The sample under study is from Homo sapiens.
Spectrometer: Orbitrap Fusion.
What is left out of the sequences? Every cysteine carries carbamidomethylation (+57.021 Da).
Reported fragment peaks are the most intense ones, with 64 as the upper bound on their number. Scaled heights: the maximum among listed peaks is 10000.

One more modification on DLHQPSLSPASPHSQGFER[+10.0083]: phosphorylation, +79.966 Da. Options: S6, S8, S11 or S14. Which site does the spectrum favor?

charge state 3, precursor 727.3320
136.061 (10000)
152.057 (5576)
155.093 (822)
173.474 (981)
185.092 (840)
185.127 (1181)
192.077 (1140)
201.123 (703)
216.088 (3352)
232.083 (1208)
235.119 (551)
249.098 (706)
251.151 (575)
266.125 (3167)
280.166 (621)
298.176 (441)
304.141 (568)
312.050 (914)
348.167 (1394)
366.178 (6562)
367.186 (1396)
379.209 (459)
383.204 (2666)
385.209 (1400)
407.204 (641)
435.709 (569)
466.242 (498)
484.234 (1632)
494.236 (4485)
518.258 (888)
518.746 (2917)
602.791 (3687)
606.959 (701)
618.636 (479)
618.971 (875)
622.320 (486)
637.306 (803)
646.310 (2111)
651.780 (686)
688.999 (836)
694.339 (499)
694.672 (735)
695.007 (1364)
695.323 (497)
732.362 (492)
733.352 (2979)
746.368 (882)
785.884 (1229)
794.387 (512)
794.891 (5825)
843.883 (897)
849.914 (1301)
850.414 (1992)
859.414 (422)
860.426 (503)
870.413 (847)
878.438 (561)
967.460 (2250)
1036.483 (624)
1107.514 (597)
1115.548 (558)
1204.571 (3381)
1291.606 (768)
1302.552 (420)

The location is S11: DLHQPSLSPAS[+79.9663]PHSQGFER[+10.0083]. S11 fits y11++ at 651.780, b8 at 878.438 and y11 at 1302.552; the alternative, S8, fails to. S11 accounts for y8++ at 484.234, y6 at 733.352 and y7 at 870.413, which S14 cannot do. The ion evidence from y11++ at 651.780, b8 at 878.438 and y11 at 1302.552 matches a modified S11 and not a modification on S6.

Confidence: almost certain, 99%
Peak annotations: [(185.092, "int. PS"), (185.127, "y1"), (201.123, "a2"), (235.119, "int. PH"), (251.151, "int. LH"), (266.125, "int. HQ"), (280.166, "int. PSL-H2O"), (298.176, "int. PSL"), (348.167, "b3-H2O"), (366.178, "b3"), (367.186, "b3 isotope"), (379.209, "int. LHQ"), (385.209, "int. PSLS"), (435.709, "y7++"), (466.242, "a4"), (484.234, "y8++"), (494.236, "b4"), (518.258, "y4"), (518.746, "y9-H3PO4++"), (602.791, "y11-H3PO4++"), (651.780, "y11++"), (688.999, "y18+++"), (694.672, "precursor-H3PO4+++"), (695.007, "precursor-H3PO4+++ isotope"), (733.352, "y6"), (746.368, "y14-H3PO4++"), (794.891, "y15-H3PO4++"), (843.883, "y15++"), (860.426, "b8-H2O"), (870.413, "y7"), (878.438, "b8"), (967.460, "y8"), (1036.483, "y9-H3PO4"), (1107.514, "y10-H3PO4"), (1115.548, "b11-H3PO4"), (1204.571, "y11-H3PO4"), (1291.606, "y12-H3PO4"), (1302.552, "y11")]